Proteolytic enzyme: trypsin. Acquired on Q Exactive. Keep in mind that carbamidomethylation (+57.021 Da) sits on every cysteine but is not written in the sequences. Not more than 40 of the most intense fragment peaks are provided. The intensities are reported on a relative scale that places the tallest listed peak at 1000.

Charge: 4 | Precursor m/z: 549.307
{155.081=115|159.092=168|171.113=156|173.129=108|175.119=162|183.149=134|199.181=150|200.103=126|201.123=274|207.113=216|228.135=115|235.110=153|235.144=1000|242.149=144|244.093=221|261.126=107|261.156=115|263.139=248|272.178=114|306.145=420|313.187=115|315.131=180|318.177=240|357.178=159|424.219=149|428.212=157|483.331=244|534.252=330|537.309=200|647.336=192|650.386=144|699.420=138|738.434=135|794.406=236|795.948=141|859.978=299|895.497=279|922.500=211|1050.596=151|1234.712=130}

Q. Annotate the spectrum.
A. 261.156 is y2 +NK; 318.177 is y3 +G; 534.252 is y5 +SE; 647.336 is y6 +I; 794.406 is y7 +F; 922.500 is y8 +K; 1050.596 is y9 +K; 1234.712 is y11 +AL; 738.434 is y13^2 +LQ; 795.948 is y14^2 +D; 859.978 is y16^2 +GA; 895.497 is y17^2 +A; 306.145 is b3 +AAY; 200.103 is internal AGA; 228.135 is internal VAG; 244.093 is internal GAD; 313.187 is internal LQA; 315.131 is internal AGAD; 357.178 is internal DLQ; 428.212 is internal ADLQ

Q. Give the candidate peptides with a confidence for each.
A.
1) AAYVAGADLQALKKFISEGNK	high, 99%

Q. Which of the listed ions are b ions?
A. b3.

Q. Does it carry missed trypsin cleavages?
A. n = 2; after K13 and K14.

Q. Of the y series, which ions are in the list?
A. y2, y3, y5, y6, y7, y8, y9, y11, y13, y14, y16 and y17.

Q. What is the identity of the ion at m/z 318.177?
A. The ion y3 gives the peak at m/z 318.177; it corresponds to the last 3 residues (GNK), charge 1+.